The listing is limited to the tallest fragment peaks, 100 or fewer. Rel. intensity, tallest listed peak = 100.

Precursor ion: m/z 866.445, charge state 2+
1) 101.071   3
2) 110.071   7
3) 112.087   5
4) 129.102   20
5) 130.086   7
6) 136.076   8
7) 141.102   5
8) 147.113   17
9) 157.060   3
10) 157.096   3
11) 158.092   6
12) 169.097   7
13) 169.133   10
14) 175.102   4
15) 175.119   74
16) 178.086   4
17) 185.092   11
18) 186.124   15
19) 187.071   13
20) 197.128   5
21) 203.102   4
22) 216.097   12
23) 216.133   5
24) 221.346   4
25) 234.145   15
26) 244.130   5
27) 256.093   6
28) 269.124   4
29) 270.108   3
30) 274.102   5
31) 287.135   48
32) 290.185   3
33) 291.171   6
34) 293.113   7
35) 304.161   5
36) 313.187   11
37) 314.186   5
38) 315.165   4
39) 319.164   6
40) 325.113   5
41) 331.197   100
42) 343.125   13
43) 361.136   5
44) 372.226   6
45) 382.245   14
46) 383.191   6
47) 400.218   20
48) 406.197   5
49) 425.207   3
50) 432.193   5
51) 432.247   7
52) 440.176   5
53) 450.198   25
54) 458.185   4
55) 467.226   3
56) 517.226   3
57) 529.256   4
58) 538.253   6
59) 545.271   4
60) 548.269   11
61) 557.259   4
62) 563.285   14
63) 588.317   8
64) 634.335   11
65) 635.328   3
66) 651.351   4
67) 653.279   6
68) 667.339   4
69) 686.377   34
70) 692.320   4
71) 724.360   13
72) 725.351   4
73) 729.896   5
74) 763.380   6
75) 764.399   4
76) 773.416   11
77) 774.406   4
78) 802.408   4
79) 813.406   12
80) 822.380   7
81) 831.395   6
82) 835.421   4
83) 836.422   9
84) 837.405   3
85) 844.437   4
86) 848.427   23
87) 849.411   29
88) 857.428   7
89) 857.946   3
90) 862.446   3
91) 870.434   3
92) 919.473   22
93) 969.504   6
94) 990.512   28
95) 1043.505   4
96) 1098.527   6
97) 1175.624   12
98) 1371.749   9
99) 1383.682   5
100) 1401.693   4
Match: ADSSPVK(cam)AGVETTTPSK
Confidence in the match: probable, 90%
Modifications: carbamidomethylation on K7 | Elemental formula: C72H122N20O29 | Calculated mass: 1730.8687 Da | Bonds covered: 14 of 16 | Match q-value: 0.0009 | Neutral mass: 1730.875 Da
Fragment assignments: 129.10 y1-H2O, 130.09 y1-NH3, 147.11 y1, 157.10 int. GV, 169.13 int. PV-CO, 185.09 int. SP, 187.07 b2, 197.13 int. PV, 203.10 int. TT, 216.13 y2-H2O, 234.15 y2, 256.09 b3-H2O, 274.10 b3, 313.19 y3-H2O, 331.20 y3, 343.13 b4-H2O, 361.14 b4, 382.25 int. PVK(cam), 432.25 y4, 440.18 b5-H2O, 458.19 b5, 557.26 b6, 588.32 y11++, 634.34 y6, 686.38 y13++, 724.36 b7-H2O, 725.35 b7-NH3, 729.90 y14++, 763.38 y7, 764.40 y15-H2O++, 773.42 y15++, 813.41 b8, 844.44 y8-H2O, 857.43 p-H2O++, 862.45 y8, 870.43 b9, 919.47 y9, 969.50 b10, 990.51 y10, 1098.53 b11, 1175.62 y11, 1371.75 y13, 1383.68 b14-H2O, 1401.69 b14

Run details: The sample was digested using trypsin. The instrument was Q Exactive HF-X.